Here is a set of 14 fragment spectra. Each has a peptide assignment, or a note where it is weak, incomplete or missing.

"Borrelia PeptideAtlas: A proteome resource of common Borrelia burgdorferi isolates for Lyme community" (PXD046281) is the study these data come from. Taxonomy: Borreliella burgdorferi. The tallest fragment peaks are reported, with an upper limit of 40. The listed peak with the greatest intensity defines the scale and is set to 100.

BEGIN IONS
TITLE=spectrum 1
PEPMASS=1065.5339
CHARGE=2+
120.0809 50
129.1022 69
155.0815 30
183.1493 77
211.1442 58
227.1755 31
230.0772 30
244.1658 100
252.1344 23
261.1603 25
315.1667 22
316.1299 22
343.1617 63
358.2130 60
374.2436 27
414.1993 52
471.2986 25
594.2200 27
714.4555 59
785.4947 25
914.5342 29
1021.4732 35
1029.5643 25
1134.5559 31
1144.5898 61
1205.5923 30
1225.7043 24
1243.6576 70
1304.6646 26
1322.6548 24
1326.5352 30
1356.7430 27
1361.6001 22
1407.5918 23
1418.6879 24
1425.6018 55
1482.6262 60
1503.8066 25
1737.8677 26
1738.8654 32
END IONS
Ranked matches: unknown

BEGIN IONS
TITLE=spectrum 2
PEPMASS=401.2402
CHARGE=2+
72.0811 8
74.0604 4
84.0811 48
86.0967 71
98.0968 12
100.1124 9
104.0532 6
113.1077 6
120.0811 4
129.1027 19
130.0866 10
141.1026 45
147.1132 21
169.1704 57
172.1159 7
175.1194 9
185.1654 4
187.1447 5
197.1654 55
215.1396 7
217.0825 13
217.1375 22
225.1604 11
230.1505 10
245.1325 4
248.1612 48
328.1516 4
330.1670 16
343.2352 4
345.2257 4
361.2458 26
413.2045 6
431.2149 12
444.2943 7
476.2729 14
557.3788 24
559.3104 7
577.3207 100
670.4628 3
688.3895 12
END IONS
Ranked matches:
#1 (+42.01)-LIGDITK - 99%
Monoisotopic mass: 800.4644 Da
Peak labels:
| m/z | ion |
|---|---|
| 147.1132 | y1 |
| 248.1612 | y2 |
| 361.2458 | y3 |
| 476.2729 | y4 |
| 129.1027 | y1-H2O |
| 130.0866 | y1-NH3 |
| 230.1505 | y2-H2O |
| 343.2352 | y3-H2O |
| 330.1670 | internal-DIT |
| 74.0604 | imm. T |
| 84.0811 | imm. K-NH3 |
| 86.0967 | imm. L/I |

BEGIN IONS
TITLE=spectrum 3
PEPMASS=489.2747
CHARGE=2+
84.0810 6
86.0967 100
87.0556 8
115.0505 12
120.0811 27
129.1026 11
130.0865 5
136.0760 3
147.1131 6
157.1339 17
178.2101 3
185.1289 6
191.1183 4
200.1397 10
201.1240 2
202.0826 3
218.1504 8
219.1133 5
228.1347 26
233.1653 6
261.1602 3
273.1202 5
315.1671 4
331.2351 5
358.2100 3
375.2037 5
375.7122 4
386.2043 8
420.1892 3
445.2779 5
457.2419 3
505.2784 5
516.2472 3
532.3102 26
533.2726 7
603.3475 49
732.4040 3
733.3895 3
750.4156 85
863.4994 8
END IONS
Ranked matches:
#1 (+42.01)-AIFASNLAK at M+1 - 90%
Monoisotopic mass: 975.5389 Da
Peak labels:
| m/z | ion |
|---|---|
| 147.1131 | y1 |
| 218.1504 | y2 |
| 331.2351 | y3 |
| 445.2779 | y4 |
| 532.3102 | y5 |
| 603.3475 | y6 |
| 750.4156 | y7 |
| 375.7122 | y7^2 |
| 863.4994 | y8 |
| 129.1026 | y1-H2O |
| 130.0865 | y1-NH3 |
| 200.1397 | y2-H2O |
| 201.1240 | y2-NH3 |
| 732.4040 | y7-H2O |
| 733.3895 | y7-NH3 |
| 157.1339 | internal-LA-CO |
| 185.1289 | internal-LA |
| 191.1183 | internal-FA-CO |
| 202.0826 | internal-SN |
| 219.1133 | internal-FA |
| 228.1347 | internal-NL |
| 233.1653 | internal-IF-CO |
| 261.1602 | internal-IF |
| 273.1202 | internal-ASN |
| 315.1671 | internal-SNL |
| 386.2043 | internal-ASNL |
| 420.1892 | internal-FASN |
| 84.0810 | imm. K-NH3 |
| 86.0967 | imm. L/I |
| 87.0556 | imm. N |
| 120.0811 | imm. F |

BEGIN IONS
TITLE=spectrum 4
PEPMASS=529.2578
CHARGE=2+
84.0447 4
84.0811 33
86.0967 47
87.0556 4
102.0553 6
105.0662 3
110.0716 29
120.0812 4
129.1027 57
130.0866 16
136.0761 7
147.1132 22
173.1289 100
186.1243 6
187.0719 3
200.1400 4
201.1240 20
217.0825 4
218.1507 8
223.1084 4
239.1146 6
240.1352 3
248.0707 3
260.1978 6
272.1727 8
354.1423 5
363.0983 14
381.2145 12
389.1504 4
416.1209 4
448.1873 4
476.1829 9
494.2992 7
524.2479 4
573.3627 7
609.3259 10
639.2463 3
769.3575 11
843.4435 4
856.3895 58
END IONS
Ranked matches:
#1 SLSC(+57.02)DLYAK at M+1 - 99%
Monoisotopic mass: 1055.4957 Da
Peak labels:
| m/z | ion |
|---|---|
| 147.1132 | y1 |
| 218.1507 | y2 |
| 381.2145 | y3 |
| 494.2992 | y4 |
| 609.3259 | y5 |
| 769.3575 | y6 |
| 856.3895 | y7 |
| 201.1240 | b2 |
| 448.1873 | b4 |
| 129.1027 | y1-H2O |
| 130.0866 | y1-NH3 |
| 200.1400 | y2-H2O |
| 173.1289 | a2 |
| 248.0707 | internal-SC(+57.02) |
| 363.0983 | internal-SC(+57.02)D |
| 389.1504 | internal-C(+57.02)DL |
| 476.1829 | internal-LSC(+57.02)D |
| 84.0811 | imm. K-NH3 |
| 86.0967 | imm. L/I |
| 136.0761 | imm. Y |

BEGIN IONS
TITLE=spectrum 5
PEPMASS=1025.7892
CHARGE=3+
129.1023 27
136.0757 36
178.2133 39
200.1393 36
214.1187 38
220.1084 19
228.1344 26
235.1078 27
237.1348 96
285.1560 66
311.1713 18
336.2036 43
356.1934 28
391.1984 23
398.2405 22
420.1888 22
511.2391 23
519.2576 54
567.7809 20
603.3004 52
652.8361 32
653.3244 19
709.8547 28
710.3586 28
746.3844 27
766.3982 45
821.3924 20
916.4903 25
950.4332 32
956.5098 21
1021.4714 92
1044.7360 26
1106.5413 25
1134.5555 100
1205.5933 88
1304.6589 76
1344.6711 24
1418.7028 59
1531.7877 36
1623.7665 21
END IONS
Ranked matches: no peptide assigned

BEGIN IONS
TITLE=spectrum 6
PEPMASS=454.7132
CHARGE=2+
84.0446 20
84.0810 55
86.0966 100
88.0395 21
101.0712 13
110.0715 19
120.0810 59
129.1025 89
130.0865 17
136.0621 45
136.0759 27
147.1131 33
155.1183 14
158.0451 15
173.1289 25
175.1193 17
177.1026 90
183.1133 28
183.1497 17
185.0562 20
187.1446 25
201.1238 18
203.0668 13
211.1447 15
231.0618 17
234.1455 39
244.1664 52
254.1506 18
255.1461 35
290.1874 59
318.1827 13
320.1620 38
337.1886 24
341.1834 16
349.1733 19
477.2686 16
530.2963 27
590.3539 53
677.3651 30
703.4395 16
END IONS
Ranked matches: none found

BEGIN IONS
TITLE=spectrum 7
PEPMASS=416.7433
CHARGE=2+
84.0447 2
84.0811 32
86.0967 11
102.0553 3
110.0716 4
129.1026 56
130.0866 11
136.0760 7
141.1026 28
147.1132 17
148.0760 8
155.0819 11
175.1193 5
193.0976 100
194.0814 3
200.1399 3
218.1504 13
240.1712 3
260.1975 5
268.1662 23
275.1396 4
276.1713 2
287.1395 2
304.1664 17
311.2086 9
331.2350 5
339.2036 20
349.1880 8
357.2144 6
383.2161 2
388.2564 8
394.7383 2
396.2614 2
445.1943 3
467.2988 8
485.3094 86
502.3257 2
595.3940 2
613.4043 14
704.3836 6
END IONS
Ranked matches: unassigned

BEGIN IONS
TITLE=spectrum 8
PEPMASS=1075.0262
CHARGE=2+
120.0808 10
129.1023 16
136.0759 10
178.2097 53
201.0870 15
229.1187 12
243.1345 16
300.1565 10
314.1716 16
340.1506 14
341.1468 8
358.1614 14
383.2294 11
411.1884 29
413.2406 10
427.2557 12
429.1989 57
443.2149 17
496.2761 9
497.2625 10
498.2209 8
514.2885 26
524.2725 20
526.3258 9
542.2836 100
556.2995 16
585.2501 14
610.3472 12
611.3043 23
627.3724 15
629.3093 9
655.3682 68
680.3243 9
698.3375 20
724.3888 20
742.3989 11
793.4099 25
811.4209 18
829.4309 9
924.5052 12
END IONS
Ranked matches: unassigned

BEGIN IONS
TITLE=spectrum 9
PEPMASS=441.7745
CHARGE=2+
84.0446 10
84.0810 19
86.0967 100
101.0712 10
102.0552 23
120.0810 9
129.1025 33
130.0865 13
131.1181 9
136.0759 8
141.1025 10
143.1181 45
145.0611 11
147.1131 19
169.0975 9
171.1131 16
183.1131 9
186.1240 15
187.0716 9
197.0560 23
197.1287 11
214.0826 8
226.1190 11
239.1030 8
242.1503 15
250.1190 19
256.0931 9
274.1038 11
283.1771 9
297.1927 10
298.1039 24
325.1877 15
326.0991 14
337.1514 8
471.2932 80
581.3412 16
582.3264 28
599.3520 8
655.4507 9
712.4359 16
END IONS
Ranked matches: no peptide assigned

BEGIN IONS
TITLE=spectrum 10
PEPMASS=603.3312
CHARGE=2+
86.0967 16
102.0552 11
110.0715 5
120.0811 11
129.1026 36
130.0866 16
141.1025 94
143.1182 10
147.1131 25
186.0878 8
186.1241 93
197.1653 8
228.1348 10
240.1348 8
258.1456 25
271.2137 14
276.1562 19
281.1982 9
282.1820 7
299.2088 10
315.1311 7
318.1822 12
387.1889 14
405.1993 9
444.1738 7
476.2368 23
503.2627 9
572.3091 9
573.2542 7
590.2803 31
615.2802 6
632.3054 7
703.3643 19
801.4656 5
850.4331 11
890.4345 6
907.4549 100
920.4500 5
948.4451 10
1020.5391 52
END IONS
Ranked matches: none found

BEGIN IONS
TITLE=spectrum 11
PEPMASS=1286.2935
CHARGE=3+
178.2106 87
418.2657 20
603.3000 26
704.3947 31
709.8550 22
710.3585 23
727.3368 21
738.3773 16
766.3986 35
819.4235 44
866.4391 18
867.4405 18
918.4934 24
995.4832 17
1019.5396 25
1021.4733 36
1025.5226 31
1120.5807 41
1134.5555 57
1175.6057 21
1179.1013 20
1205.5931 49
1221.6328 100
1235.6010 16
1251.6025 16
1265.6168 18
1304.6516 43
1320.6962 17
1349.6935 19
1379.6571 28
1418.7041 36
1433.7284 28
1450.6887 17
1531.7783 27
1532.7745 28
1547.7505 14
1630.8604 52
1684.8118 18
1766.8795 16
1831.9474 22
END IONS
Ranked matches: none found

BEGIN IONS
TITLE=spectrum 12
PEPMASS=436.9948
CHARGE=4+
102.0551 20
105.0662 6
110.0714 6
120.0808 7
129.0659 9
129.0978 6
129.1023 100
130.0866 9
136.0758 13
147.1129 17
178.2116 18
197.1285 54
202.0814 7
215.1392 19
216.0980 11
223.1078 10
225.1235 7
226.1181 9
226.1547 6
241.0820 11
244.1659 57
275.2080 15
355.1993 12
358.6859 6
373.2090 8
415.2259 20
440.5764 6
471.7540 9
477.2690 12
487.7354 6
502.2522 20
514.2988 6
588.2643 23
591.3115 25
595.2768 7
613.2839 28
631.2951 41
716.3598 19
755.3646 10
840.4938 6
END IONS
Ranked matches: no peptide assigned

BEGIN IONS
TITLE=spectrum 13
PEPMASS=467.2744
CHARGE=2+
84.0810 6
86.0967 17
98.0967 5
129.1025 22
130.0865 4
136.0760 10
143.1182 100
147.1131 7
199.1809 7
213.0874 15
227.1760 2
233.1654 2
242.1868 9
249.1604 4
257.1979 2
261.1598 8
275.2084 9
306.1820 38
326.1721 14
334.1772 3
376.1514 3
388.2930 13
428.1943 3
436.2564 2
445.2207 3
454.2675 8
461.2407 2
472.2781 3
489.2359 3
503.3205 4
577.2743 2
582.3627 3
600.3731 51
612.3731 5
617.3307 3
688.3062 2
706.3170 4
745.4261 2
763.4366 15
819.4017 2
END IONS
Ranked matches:
#1 (+42.01)-KYLN(+0.98)PKK - 99%
Monoisotopic mass: 932.5331 Da
Peak labels:
| m/z | ion |
|---|---|
| 147.1131 | y1 |
| 275.2084 | y2 |
| 600.3731 | y5 |
| 763.4366 | y6 |
| 334.1772 | b2 |
| 129.1025 | y1-H2O |
| 130.0865 | y1-NH3 |
| 257.1979 | y2-H2O |
| 143.1182 | a1 |
| 306.1820 | a2 |
| 213.0874 | internal-N(+0.98)P |
| 326.1721 | internal-LN(+0.98)P |
| 454.2675 | internal-LN(+0.98)PK |
| 489.2359 | internal-YLN(+0.98)P |
| 84.0810 | imm. K-NH3 |
| 86.0967 | imm. L/I |
| 136.0760 | imm. Y |

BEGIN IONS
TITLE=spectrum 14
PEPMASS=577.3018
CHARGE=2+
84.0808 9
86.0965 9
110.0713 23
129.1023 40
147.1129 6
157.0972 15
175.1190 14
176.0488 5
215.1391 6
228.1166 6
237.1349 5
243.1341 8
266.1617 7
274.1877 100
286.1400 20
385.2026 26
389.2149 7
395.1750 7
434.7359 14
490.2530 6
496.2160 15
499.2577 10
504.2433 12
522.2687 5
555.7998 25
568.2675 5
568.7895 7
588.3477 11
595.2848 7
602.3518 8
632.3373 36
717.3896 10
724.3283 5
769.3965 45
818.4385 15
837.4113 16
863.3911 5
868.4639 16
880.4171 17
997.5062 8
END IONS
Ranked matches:
#1 (+42.01)-IEVHKDDVR at M+1 - 99%
Monoisotopic mass: 1151.5935 Da
Peak labels:
| m/z | ion |
|---|---|
| 175.1190 | y1 |
| 274.1877 | y2 |
| 389.2149 | y3 |
| 504.2433 | y4 |
| 632.3373 | y5 |
| 769.3965 | y6 |
| 385.2026 | y6^2 |
| 868.4639 | y7 |
| 434.7359 | y7^2 |
| 997.5062 | y8 |
| 499.2577 | y8^2 |
| 490.2530 | y8-H2O^2 |
| 237.1349 | internal-VH |
| 266.1617 | internal-HK |
| 496.2160 | internal-HKDD |
| 84.0808 | imm. K-NH3 |
| 86.0965 | imm. L/I |
| 110.0713 | imm. H |